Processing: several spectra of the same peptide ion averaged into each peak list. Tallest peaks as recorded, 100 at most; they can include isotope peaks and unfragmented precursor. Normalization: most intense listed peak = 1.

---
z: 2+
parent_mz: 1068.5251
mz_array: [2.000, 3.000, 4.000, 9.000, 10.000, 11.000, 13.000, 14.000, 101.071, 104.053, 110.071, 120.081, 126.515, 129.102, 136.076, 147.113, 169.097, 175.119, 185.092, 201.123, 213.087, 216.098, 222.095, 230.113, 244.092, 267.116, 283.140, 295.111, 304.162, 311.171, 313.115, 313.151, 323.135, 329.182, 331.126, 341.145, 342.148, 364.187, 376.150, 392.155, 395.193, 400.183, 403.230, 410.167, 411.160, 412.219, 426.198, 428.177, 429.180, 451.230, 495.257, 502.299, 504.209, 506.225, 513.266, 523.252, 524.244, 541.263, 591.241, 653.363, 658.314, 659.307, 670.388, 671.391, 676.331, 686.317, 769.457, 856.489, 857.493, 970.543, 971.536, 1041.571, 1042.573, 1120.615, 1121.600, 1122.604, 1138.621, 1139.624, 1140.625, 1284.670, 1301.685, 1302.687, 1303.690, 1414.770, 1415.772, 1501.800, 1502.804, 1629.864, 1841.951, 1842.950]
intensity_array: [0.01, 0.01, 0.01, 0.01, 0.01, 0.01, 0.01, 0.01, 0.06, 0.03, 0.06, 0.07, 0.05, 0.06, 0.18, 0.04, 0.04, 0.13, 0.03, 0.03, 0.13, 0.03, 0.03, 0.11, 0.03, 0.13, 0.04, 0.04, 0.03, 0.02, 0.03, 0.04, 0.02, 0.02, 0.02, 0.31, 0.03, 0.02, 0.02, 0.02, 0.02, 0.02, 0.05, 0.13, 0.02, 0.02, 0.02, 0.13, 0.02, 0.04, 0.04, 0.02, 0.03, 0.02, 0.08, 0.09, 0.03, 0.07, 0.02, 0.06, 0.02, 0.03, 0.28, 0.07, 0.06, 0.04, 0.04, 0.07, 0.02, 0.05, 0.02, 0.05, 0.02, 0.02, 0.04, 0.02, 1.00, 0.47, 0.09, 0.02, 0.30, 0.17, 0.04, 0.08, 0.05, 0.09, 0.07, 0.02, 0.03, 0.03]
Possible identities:
1. MYPDQSLYPANSVPAVVER 0.99
Modified residues: none | Bonds covered: 14 of 18 | Protein: Isocitrate lyase (aceA, P0A9G6) | Residues whose order the peaks leave open: M1-Y2, P3-D4, A10-N11, P14-A15
Peak labels: 101.071 Q immonium | 104.053 M immonium | 136.076 Y immonium | 169.097 int PA | 175.119 y1 | 185.092 int PD-CO | 201.123 int SL | 213.087 int PD | 216.098 int QS | 244.092 int DQ | 267.116 a2 | 283.140 int PAN | 295.111 b2 | 304.162 y2 | 311.171 int QSL-H2O | 313.115 int DQS-H2O | 329.182 int QSL | 331.126 int DQS | 341.145 int PDQ | 342.148 int PDQ isotope | 364.187 int SLY | 376.150 int YPD | 403.230 y3 | 428.177 int PDQS | 429.180 int PDQS isotope | 502.299 y4 | 504.209 int YPDQ | 541.263 int PDQSL | 653.363 y6-NH3 | 670.388 y6 | 671.391 y6 isotope | 769.457 y7 | 856.489 y8 | 857.493 y8 isotope | 1041.571 y10 | 1042.573 y10 isotope | 1120.615 y11-H2O | 1121.600 y11-NH3 | 1122.604 y11-NH3 isotope | 1138.621 y11 | 1139.624 y11 isotope | 1140.625 y11 2nd isotope | 1284.670 y12-NH3 | 1301.685 y12 | 1302.687 y12 isotope | 1303.690 y12 2nd isotope | 1414.770 y13 | 1415.772 y13 isotope | 1501.800 y14 | 1502.804 y14 isotope | 1629.864 y15 | 1841.951 y17 | 1842.950 y17 isotope

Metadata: Organism of origin: Escherichia coli. The method of fragmentation was HCD.